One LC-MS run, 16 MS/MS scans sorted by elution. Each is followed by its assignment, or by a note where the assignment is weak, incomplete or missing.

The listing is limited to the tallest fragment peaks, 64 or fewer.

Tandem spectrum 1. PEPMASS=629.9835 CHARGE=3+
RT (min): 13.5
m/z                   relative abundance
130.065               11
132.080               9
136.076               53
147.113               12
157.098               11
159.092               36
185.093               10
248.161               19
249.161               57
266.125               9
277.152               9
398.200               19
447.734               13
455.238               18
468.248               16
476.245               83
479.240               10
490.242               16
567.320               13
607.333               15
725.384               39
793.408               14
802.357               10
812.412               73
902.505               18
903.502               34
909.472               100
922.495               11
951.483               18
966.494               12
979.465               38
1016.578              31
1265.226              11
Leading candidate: GVH[+57.0215]QKEGWPSSAYGVTK (0.35); or [+57.0215]-GVHQKEGWPSSAYGVTK (0.30); or GVHQK[+57.0215]EGWPSSAYGVTK (0.05)
The peaks do not settle the modification site.
Peak labels, taking the likeliest candidate: 909.47 (y9) | 812.41 (y8) | 136.08 (imm. Y) | 725.38 (y7) | 979.47 (b8) | 159.09 (imm. W) | 398.20 (y8-NH3²⁺) | 248.16 (y2) | 455.24 (y9²⁺) | 951.48 (a8) | 490.24 (b8²⁺) | 607.33 (b5) | 793.41 (b7) | 567.32 (y5) | 147.11 (y1) | 157.10 (b2) | 479.24 (b4) | 185.09 (int PS)

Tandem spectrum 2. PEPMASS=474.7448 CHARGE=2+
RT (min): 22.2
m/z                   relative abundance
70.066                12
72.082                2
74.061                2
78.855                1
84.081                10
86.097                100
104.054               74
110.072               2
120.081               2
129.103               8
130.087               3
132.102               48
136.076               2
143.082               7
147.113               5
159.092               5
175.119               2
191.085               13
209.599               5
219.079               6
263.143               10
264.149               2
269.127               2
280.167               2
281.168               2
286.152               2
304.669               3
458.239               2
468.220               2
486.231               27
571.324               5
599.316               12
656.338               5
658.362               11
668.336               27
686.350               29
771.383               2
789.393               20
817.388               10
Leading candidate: ERAEISML (0.98)
PTMs: none | Formula: C39H69N11O14S
Peak labels: 86.10 (imm. L/I) | 104.05 (imm. M) | 132.10 (y1) | 686.35 (b6) | 486.23 (b4) | 668.34 (b6-H2O) | 789.39 (a7) | 191.09 (int SM-CO) | 599.32 (b5) | 263.14 (y2) | 817.39 (b7) | 219.08 (int SM) | 571.32 (a5) | 458.24 (a4) | 468.22 (b4-H2O) | 269.13 (b2-NH3) | 286.15 (b2)

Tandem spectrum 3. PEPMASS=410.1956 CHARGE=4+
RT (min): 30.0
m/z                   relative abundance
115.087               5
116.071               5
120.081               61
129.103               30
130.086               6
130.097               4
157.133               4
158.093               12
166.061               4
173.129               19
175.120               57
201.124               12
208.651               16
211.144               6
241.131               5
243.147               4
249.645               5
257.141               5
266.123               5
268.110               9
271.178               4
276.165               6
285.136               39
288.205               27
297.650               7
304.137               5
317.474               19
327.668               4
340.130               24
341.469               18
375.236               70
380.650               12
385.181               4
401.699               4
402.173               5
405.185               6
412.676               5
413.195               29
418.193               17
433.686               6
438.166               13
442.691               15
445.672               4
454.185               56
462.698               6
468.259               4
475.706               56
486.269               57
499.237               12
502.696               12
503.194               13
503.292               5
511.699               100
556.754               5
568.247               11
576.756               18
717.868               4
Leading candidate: FHQLDIDDLQSIR + a calcium ion in place of two protons (+37.947 Da) (site open) (0.90)
Peak labels: 511.70 (b8²⁺) | 375.24 (y3) | 120.08 (imm. F) | 486.27 (y4-NH3) | 175.12 (y1) | 285.14 (b2) | 413.20 (b3) | 288.21 (y2) | 173.13 (int SI-CO) | 442.69 (y7²⁺) | 503.19 (b8-H2O²⁺ 13C) | 201.12 (int SI) | 502.70 (b8-H2O²⁺) | 499.24 (y8²⁺) | 158.09 (y1-NH3) | 568.25 (b9²⁺) | 433.69 (y7-H2O²⁺) | 257.14 (a2) | 556.75 (y9²⁺) | 503.29 (y4) | 266.12 (int HQ) | 243.15 (y4-H2O²⁺) | 271.18 (y2-NH3) | 385.18 (y6²⁺)

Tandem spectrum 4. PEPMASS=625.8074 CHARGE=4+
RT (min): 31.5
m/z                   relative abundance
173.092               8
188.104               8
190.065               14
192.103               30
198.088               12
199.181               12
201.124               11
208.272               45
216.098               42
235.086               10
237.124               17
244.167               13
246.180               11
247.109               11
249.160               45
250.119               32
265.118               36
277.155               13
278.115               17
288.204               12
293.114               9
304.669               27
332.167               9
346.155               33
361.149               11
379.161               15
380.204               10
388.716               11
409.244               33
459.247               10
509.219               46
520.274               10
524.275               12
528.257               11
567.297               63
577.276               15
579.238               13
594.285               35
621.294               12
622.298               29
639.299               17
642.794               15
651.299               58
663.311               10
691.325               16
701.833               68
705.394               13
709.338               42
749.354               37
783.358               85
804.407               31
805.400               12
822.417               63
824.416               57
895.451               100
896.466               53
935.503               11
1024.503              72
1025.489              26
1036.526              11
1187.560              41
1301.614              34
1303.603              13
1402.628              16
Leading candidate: C[+57.0215]K[+57.0215]YISLIYTNYEAGKDDYVK (0.50); or [+57.0215]-C[+57.0215]KYISLIYTNYEAGKDDYVK (0.25)
The peaks do not settle the modification site.
Peak labels, taking the likeliest candidate: 895.45 (y8) | 783.36 (y13²⁺) | 1024.50 (y9) | 701.83 (y12²⁺) | 822.42 (b6) | 651.30 (y11²⁺) | 824.42 (y7) | 509.22 (b3) | 249.16 (int YI-CO) | 216.10 (int TN) | 709.34 (b5) | 1187.56 (y10) | 265.12 (int YT) | 594.29 (y10²⁺) | 1301.61 (y11) | 409.24 (y3) | 346.16 (b2) | 250.12 (int NY-CO) | 804.41 (b6-H2O) | 622.30 (b4) | 237.12 (int YT-CO) | 278.12 (int NY) | 639.30 (y5) | 691.33 (b5-H2O) | 1402.63 (y12) | 642.79 (y11-NH3²⁺) | 379.16 (int YTN) | 277.16 (int YI) | 524.28 (y4) | 198.09 (int TN-H2O) | 805.40 (b6-NH3) | 621.29 (prec-H2O⁴⁺) | 361.15 (int YTN-H2O) | 246.18 (y2) | 935.50 (b7) | 247.11 (int YT-H2O) | 201.12 (int IS) | 459.25 (b7-H2O²⁺) | 293.11 (int YE) | 188.10 (int TN-CO)

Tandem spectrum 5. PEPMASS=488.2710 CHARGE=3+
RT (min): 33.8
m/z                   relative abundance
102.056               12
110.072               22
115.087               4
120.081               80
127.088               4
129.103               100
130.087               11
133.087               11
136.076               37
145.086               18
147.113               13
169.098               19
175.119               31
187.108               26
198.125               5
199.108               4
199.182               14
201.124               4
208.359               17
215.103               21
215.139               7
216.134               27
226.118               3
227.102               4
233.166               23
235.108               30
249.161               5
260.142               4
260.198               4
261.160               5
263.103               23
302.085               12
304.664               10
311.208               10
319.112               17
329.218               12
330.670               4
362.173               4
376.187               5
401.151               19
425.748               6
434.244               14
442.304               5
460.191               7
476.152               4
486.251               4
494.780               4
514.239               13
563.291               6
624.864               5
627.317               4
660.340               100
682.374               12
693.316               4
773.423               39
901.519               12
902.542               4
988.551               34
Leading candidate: no reliable match

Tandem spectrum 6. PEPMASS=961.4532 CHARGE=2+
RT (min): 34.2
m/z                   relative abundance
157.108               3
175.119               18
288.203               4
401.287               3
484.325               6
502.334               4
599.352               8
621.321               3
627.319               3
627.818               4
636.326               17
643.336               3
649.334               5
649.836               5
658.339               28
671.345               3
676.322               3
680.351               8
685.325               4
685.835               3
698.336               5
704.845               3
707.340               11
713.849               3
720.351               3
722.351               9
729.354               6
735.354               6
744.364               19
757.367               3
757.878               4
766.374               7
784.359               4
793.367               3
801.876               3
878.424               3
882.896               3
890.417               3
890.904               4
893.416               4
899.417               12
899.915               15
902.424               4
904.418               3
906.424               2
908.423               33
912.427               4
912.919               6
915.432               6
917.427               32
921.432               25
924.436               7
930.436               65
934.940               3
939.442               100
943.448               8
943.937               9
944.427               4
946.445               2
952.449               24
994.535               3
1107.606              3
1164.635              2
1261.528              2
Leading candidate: none found

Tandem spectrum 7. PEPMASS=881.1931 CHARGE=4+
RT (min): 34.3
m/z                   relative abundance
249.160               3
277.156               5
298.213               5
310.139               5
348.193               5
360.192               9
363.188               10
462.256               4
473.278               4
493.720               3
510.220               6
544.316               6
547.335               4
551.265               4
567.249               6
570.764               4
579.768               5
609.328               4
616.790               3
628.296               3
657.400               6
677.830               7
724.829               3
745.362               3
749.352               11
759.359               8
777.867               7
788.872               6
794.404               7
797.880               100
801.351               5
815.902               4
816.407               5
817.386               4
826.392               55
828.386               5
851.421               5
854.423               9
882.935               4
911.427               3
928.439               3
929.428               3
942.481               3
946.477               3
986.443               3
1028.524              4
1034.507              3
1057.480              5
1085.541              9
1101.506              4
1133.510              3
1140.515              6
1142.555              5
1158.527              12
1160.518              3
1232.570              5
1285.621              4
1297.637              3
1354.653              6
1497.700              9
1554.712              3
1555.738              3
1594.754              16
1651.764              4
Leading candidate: ATK[+57.0215]SPEEGAETPVYLALLPPDAEGPHGQFVSEK (0.30); or ATKSPE[+57.0215]EGAETPVYLALLPPDAEGPHGQFVSEK (0.15); or ATKSPEE[+57.0215]GAETPVYLALLPPDAEGPHGQFVSEK (0.15)
The peaks do not settle the modification site.
Peak labels, taking the likeliest candidate: 797.88 (y15²⁺) | 1594.75 (y15) | 1158.53 (b11) | 749.35 (y14²⁺) | 363.19 (y3) | 360.19 (y6-H2O²⁺) | 854.42 (y16²⁺) | 1497.70 (y14) | 1085.54 (y10) | 759.36 (b14²⁺) | 677.83 (b13²⁺) | 794.40 (y7) | 544.32 (int PVYLA) | 510.22 (int PPDAE) | 788.87 (y15-H2O²⁺) | 1140.52 (b11-H2O) | 1354.65 (b13) | 657.40 (int PVYLAL) | 1057.48 (b10) | 851.42 (b16²⁺) | 816.41 (b15²⁺ 13C) | 348.19 (int YLA) | 298.21 (int LAL) | 310.14 (int PPD) | 579.77 (b11²⁺) | 277.16 (int YL) | 815.90 (b15²⁺) | 462.26 (y4) | 1285.62 (y12) | 1028.52 (y9) | 473.28 (int PVYL) | 570.76 (b11-H2O²⁺) | 609.33 (y5) | 946.48 (y18²⁺) | 249.16 (int YL-CO) | 928.44 (b9) | 628.30 (b12²⁺)

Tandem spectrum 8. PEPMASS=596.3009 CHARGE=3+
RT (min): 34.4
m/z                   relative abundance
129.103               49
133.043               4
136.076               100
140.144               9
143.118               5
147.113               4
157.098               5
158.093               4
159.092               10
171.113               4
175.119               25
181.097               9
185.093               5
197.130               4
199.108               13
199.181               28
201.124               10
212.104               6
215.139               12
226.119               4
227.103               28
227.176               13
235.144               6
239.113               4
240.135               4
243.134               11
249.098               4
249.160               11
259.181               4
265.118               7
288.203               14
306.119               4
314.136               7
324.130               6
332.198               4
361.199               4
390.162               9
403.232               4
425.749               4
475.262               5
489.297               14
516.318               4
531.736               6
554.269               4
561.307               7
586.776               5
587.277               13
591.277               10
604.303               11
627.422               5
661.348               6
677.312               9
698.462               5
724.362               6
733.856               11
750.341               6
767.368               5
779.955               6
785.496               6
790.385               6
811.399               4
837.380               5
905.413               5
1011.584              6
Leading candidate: LLLEFTDTSYEEK[+43.0058]R (0.40)
Peak labels: 136.08 (imm. Y) | 199.18 (a2) | 175.12 (y1) | 227.18 (b2) | 587.28 (y4-NH3) | 604.30 (y4) | 750.34 (y5-NH3) | 475.26 (y3) | 767.37 (y5) | 837.38 (y6-NH3) | 158.09 (y1-NH3)

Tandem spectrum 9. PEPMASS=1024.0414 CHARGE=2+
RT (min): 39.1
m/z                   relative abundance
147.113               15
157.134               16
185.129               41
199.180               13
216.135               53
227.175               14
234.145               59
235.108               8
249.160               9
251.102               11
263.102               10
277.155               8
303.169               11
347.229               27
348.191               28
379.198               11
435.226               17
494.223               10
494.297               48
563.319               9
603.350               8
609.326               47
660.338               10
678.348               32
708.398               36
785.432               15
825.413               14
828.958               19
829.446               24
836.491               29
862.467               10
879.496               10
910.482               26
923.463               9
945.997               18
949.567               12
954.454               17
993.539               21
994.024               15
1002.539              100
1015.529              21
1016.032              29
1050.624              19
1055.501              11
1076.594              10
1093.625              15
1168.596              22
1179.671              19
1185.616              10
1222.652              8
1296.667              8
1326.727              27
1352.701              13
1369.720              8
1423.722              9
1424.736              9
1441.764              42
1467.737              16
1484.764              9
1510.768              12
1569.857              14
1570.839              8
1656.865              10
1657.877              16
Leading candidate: IAYSKDFETLK[+43.0058]VDFLSK (0.90)
PTMs: carbamylation on K11 | Formula: C95H147N21O29
Peak labels: 234.15 (y2) | 216.14 (y2-H2O) | 494.30 (y4) | 609.33 (y5) | 185.13 (b2) | 708.40 (y6) | 678.35 (b6) | 1016.03 (prec-NH3²⁺ 13C) | 348.19 (b3) | 347.23 (y3) | 1168.60 (b10) | 1015.53 (prec-NH3²⁺) | 435.23 (b4) | 954.45 (b8) | 157.13 (a2) | 1467.74 (y12-NH3) | 147.11 (y1) | 1093.63 (y9) | 825.41 (b7) | 1352.70 (y11-NH3) | 251.10 (int YS) | 379.20 (int YSK) | 1055.50 (b9) | 862.47 (y7-NH3) | 879.50 (y7) | 660.34 (b6-H2O) | 1076.59 (y9-NH3) | 263.10 (int DF) | 494.22 (int YSKD) | 563.32 (b5) | 1484.76 (y12) | 923.46 (y15-NH3²⁺) | 1222.65 (y10) | 1369.72 (y11) | 235.11 (int AY)

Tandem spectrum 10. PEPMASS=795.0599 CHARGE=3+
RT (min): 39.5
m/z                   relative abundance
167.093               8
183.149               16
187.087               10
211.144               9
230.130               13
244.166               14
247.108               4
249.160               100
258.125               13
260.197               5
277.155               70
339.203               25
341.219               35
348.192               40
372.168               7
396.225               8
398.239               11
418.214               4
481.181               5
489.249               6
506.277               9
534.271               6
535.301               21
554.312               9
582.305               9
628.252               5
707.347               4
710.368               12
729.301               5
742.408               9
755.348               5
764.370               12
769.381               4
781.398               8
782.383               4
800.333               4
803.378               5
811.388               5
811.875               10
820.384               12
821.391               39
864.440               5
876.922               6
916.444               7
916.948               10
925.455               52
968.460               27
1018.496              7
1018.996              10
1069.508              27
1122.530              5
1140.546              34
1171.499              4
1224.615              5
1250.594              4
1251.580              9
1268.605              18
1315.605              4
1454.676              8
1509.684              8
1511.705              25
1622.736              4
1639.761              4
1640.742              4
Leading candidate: YIAWPLQGWQATFGGGDH[+57.0215]PPK (0.75)
Peak labels: 249.16 (a2) | 277.16 (b2) | 925.46 (y17²⁺) | 348.19 (b3) | 821.39 (y8) | 341.22 (y3) | 1140.55 (y11) | 968.46 (y9) | 1069.51 (y10) | 339.20 (int PLQ) | 1511.71 (y14) | 535.30 (y4) | 1268.61 (y12) | 183.15 (int PL-CO) | 244.17 (y2) | 258.13 (int AW) | 230.13 (int AW-CO) | 820.38 (y15²⁺) | 710.37 (int PLQGWQ) | 764.37 (y7) | 811.88 (y15-NH3²⁺) | 1019.00 (y18²⁺ 13C) | 916.95 (y17-NH3²⁺) | 1251.58 (y12-NH3) | 211.14 (int PL) | 582.31 (int PLQGW) | 506.28 (a4) | 396.23 (int PLQG) | 1454.68 (y13) | 1018.50 (y18²⁺) | 372.17 (int QGW) | 916.44 (y17-H2O²⁺) | 534.27 (b4) | 876.92 (y16²⁺) | 1122.53 (y11-H2O) | 811.39 (y15-H2O²⁺) | 803.38 (y8-H2O) | 707.35 (y6) | 1250.59 (y12-H2O) | 1639.76 (y15) | 1622.74 (y15-NH3)

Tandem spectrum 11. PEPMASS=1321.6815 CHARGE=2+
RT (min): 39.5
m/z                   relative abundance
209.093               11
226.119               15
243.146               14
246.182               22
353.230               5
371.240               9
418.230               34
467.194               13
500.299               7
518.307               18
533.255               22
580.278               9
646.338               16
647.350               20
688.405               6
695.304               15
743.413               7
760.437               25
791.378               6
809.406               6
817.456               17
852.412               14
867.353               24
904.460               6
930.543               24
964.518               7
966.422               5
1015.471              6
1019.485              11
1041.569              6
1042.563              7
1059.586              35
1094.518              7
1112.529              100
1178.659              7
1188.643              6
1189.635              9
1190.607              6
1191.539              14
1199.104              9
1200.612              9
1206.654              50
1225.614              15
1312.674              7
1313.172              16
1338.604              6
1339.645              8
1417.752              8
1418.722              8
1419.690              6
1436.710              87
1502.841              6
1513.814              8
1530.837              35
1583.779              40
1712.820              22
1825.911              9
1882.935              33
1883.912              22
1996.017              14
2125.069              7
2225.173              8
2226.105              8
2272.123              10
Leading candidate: no reliable match

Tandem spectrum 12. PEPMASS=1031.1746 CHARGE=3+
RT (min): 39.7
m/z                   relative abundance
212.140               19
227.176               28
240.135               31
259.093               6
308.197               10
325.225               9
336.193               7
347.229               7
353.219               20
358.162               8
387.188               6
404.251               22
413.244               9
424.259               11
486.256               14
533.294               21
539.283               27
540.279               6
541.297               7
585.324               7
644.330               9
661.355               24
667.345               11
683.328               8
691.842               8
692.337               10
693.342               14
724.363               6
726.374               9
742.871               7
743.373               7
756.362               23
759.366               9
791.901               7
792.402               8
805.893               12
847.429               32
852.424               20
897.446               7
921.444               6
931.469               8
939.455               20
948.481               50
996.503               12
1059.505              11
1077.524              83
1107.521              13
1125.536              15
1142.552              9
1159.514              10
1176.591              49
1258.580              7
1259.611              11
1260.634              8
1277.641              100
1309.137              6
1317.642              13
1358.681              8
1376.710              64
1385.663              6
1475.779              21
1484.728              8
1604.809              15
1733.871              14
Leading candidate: none found

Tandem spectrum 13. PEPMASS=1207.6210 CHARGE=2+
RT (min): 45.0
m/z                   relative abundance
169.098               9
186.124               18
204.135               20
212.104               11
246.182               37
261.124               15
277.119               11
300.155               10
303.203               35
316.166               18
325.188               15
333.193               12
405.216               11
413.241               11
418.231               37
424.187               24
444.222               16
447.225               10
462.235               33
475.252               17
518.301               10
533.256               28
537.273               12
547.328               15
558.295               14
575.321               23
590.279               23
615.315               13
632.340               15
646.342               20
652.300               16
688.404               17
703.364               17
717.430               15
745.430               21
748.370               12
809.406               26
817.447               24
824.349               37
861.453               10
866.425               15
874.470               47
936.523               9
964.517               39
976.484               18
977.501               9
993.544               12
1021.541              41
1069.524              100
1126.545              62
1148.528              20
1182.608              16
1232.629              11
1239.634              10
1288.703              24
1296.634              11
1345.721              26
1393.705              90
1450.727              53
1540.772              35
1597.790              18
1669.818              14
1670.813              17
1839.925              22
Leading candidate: unidentified

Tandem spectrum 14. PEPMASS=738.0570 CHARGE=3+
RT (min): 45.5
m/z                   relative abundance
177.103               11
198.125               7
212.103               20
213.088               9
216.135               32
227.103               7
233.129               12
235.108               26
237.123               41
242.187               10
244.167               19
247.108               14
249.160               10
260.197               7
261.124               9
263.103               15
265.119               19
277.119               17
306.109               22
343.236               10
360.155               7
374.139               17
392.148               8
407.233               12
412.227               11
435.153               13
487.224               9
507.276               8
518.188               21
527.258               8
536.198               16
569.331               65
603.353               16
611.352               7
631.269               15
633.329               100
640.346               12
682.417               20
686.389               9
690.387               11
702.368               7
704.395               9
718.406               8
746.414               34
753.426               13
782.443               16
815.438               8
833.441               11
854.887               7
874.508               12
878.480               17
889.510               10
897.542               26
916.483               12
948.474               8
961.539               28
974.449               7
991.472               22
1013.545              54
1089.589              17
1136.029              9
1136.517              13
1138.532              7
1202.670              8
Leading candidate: [+43.0058]-DFETLKVDFLSKLPEM[+15.9949]LK (0.80)
Peak labels: 633.33 (y5) | 569.33 (y5-CH4SO) | 746.41 (y6) | 961.54 (y8) | 897.54 (y8-CH4SO) | 306.11 (b2) | 991.47 (b8) | 518.19 (b4-H2O) | 682.42 (y6-CH4SO) | 374.14 (int PEM[+15.9949]) | 536.20 (b4) | 782.44 (y13²⁺) | 631.27 (b5-H2O) | 435.15 (b3) | 874.51 (y7) | 407.23 (y3) | 343.24 (y3-CH4SO) | 889.51 (y15²⁺) | 242.19 (y2-H2O) | 487.22 (int LPEM[+15.9949]) | 260.20 (y2) | 974.45 (b8-NH3) | 611.35 (y10²⁺)

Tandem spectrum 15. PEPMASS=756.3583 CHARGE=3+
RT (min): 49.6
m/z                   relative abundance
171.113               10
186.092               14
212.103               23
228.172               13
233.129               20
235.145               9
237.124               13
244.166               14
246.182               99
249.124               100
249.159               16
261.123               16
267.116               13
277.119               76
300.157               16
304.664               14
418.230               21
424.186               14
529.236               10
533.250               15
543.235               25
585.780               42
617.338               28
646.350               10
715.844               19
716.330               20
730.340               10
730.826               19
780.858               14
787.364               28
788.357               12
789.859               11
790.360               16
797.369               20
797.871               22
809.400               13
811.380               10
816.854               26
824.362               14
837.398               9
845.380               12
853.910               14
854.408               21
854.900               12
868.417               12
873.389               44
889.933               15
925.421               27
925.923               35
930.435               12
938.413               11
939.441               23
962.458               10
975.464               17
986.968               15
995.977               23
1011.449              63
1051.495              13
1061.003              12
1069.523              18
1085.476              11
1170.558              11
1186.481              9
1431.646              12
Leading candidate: no reliable match

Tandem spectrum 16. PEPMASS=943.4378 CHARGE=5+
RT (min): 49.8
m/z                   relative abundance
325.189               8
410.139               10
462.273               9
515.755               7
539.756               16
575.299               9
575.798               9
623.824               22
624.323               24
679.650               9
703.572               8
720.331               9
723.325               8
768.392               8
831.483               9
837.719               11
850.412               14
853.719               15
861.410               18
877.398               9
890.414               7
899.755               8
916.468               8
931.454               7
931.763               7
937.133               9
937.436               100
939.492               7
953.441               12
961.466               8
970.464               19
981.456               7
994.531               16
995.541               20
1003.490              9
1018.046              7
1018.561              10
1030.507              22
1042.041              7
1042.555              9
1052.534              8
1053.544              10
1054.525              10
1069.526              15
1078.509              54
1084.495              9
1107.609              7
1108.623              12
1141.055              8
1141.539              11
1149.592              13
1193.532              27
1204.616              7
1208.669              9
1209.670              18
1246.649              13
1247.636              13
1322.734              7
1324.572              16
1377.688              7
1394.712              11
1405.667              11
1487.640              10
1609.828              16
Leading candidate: no confident match

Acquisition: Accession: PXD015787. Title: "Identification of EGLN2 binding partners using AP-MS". Sample organism: Homo sapiens. GST pull-down from cell lysates; proteins reduced, alkylated and trypsin-digested overnight; peptides desalted and analysed by nanoLC-MS/MS on Easy nLC 1000 coupled to Q Exactive HF. Sample conditions: material: cell lysate GST pull-down; extract: GST affinity purification, tryptic peptides. Protein digestion was performed with trypsin. Fragmentation by HCD.